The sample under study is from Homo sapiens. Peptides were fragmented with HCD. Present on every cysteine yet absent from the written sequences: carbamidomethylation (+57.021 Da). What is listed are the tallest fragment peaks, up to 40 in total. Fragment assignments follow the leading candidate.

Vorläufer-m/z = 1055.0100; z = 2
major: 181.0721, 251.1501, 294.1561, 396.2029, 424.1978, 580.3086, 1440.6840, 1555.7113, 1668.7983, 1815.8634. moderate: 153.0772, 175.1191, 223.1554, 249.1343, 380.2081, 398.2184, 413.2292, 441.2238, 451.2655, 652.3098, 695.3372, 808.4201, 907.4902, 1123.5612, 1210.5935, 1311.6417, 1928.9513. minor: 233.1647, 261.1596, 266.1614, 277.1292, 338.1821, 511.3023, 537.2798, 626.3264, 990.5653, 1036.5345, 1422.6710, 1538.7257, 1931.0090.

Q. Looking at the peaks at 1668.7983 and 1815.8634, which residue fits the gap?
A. With a residue mass of 147.0684, phenylalanine (F) matches the gap of 147.0651.

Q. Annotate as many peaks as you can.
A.
175.1191: y1 +R
338.1821: y2 +Y
451.2655: y3 +L
580.3086: y4 +E
695.3372: y5 +D
808.4201: y6 +L
907.4902: y7 +V
1036.5345: y8 +E
1123.5612: y9 +S
1210.5935: y10 +S
1311.6417: y11 +T
1440.6840: y12 +E
1555.7113: y13 +D
1668.7983: y14 +I
1815.8634: y15 +F
1928.9513: y16 +L
181.0721: b1 +[+43.0058]-H
294.1561: b2 +L
441.2238: b3 +F
1422.6710: y12-H2O
153.0772: a1
266.1614: a2
413.2292: a3
233.1647: internal-LF-CO
261.1596: internal-LF

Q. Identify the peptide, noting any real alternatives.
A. [+43.0058]-HLFIDETSSEVLDELYR
Probability: 99%
Could also be: none close

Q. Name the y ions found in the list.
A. y1, y2, y3, y4, y5, y6, y7, y8, y9, y10, y11, y12, y13, y14, y15 and y16.

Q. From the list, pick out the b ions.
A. b1, b2 and b3.

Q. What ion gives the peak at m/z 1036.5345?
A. m/z 1036.5345 is labelled y8, which refers to the last 8 residues (EVLDELYR), charge 1+.

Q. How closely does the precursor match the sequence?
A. The mass error is -0.4 ppm, as the calculated m/z is 1055.0104.